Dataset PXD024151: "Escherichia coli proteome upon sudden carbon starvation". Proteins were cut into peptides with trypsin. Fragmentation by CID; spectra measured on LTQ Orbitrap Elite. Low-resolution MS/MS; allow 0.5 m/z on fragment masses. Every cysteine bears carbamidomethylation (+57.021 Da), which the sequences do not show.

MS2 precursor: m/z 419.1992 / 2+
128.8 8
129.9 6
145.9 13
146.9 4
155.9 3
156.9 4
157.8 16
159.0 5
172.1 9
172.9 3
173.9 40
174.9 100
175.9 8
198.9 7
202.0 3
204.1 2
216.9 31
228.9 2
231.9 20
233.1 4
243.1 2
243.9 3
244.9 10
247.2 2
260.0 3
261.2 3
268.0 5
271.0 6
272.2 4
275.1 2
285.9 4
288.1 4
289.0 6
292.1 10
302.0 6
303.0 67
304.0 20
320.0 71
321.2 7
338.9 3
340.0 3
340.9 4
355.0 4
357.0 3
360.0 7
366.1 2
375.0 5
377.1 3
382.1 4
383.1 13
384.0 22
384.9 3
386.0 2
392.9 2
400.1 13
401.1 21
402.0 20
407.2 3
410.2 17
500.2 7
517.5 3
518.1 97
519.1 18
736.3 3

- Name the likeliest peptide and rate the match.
  MTSSAGQR (90%)

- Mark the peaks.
  y1 174.9, y2 303.0, y3 360.0, y5 518.1, b3 320.0, y5-H2O 500.2, b3-H2O 302.0, a3 292.1, prec-H2O 2+ 410.2, y5 isotope 519.1